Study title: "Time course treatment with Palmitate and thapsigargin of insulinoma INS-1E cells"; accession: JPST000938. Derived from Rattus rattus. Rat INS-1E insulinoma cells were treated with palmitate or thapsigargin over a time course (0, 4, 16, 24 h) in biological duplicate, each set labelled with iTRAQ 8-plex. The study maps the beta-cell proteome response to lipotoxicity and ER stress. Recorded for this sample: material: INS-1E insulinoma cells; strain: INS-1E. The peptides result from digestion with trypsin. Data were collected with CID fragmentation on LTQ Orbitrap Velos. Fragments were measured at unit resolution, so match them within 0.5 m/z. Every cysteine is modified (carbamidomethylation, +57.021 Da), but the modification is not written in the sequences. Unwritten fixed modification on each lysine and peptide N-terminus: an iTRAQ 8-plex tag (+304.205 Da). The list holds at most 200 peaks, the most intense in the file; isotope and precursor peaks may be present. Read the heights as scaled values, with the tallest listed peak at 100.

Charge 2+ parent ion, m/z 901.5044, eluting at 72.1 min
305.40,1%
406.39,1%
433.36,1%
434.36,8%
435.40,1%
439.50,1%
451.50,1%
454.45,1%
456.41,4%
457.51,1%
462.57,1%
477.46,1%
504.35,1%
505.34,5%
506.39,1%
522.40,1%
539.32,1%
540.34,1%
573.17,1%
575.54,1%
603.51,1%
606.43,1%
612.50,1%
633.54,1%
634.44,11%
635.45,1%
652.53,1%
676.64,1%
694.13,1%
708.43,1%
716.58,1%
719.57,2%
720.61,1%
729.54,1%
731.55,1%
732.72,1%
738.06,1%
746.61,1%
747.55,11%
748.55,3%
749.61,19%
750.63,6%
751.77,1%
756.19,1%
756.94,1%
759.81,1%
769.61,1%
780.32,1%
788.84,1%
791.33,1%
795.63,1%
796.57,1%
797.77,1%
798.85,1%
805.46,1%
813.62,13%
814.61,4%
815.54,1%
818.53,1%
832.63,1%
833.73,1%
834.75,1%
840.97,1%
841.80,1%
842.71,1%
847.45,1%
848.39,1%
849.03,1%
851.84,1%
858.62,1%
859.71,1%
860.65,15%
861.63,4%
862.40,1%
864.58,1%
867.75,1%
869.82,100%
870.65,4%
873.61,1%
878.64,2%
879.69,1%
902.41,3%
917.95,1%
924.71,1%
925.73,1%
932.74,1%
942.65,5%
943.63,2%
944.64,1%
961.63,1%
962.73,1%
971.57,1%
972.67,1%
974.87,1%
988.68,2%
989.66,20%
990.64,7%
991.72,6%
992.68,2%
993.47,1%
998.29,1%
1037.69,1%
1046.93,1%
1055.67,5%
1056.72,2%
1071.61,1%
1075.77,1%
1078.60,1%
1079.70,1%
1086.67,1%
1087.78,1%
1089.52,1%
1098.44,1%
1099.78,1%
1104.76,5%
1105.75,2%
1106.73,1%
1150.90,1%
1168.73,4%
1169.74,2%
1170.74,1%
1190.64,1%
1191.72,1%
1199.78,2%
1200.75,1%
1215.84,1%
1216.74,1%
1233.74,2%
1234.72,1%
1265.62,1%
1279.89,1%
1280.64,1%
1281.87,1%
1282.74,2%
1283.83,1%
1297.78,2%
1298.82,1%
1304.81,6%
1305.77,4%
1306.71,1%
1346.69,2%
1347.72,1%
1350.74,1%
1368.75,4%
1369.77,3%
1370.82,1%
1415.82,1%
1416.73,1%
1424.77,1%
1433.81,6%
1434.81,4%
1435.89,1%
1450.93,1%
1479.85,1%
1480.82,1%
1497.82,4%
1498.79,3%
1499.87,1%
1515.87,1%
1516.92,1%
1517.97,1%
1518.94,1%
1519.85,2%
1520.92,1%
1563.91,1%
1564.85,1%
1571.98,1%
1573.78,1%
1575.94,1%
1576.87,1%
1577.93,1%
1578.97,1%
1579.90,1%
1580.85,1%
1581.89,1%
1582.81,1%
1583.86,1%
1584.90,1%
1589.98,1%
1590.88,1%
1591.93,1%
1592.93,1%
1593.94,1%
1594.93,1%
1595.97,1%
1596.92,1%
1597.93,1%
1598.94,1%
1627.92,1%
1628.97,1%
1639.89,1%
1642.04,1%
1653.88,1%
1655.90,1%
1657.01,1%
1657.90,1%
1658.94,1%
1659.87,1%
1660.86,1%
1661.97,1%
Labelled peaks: y4 = 456.41; y7 +PLM[Oxidation] = 813.62; y8 +E = 942.65; y9 +L = 1055.67; y10 +L = 1168.73; y12 +AE = 1368.75; b1 +E = 434.36; b2 +A = 505.34; b3 +E = 634.44; b4 +L = 747.55; b5 +L = 860.65; b6 +E = 989.66; b1 13C = 435.40; y4 13C = 457.51; b2 13C = 506.39; b3 13C = 635.45; b4 13C = 748.55; y7 13C = 814.61; b5 13C = 861.63; y8 13C = 943.63; b6 13C = 990.64; y9 13C = 1056.72; y10 13C = 1169.74; y12 13C = 1369.77
Interpretation: EAELLEPLM[Oxidation]PAIR
Chance of being right: 99%
PTMs: oxidation on M9
Chemical formula: C73[13C]7H136N19[15N]O24S
Precursor mass error: -1.1 ppm
Cleavages seen: 7 of 12
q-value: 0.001
Precursor neutral mass: 1800.994 Da
Residues the ladder does not order: P7-M9, P10-R13